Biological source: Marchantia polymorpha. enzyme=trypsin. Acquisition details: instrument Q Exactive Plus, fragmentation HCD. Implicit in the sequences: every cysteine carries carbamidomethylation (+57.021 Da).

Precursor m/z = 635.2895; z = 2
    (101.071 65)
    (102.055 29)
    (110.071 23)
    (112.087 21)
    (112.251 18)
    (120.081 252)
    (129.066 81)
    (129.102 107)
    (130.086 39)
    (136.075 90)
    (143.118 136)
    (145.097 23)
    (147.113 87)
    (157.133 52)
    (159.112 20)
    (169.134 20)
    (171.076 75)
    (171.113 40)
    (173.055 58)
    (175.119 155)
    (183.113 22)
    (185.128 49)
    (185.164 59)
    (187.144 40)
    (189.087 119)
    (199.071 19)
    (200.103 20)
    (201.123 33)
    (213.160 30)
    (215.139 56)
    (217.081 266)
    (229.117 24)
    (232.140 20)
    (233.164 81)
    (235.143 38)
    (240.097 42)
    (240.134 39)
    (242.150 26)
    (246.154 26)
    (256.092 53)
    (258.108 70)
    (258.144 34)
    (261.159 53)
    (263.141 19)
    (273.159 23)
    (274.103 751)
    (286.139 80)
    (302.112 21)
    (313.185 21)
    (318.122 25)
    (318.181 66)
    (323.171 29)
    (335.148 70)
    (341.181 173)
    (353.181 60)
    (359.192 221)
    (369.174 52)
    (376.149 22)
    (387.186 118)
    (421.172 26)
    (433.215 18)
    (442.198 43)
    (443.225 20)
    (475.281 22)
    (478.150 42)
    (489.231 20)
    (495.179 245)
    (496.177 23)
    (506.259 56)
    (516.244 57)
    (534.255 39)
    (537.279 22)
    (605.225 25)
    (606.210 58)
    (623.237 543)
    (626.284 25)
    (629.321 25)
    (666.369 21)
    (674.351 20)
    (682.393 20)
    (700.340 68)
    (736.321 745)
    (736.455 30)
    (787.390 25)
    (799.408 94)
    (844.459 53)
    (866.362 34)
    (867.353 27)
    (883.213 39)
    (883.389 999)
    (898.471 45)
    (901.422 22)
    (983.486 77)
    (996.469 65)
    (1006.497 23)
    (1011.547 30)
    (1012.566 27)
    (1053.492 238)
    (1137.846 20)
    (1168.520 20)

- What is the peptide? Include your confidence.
  TDGLFLQCCR - high, 99%

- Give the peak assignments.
  101.071: imm. Q | 112.087: imm. R-NH3 | 120.081: imm. F | 143.118: internal-GL-CO | 171.113: internal-GL | 173.055: internal-DG | 175.119: y1 | 189.087: a2 | 199.071: b2-H2O | 217.081: b2 | 233.164: internal-LF-CO | 242.150: internal-LQ | 256.092: b3-H2O | 261.159: internal-LF | 274.103: b3 | 286.139: internal-DGL | 318.122: y2-NH3 | 318.181: internal-GLF | 335.148: y2 | 359.192: a4 | 369.174: b4-H2O | 387.186: b4 | 442.198: y6++ | 478.150: y3-NH3 | 495.179: y3 | 506.259: a5 | 516.244: b5-H2O | 534.255: b5 | 605.225: y4-H2O | 606.210: y4-NH3 | 623.237: y4 | 626.284: precursor-H2O++ | 736.321: y5 | 866.362: y6-NH3 | 883.389: y6 | 996.469: y7 | 1053.492: y8 | 1168.520: y9

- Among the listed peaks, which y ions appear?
  y1, y2, y3, y4, y5, y6, y7, y8 and y9.

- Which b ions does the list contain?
  b2, b3, b4 and b5.

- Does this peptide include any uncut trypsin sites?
  No missed cleavages.

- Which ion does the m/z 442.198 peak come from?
  Ion: y6++. m/z: 442.198. Corresponds to the last 6 residues (FLQCCR), charge 2+.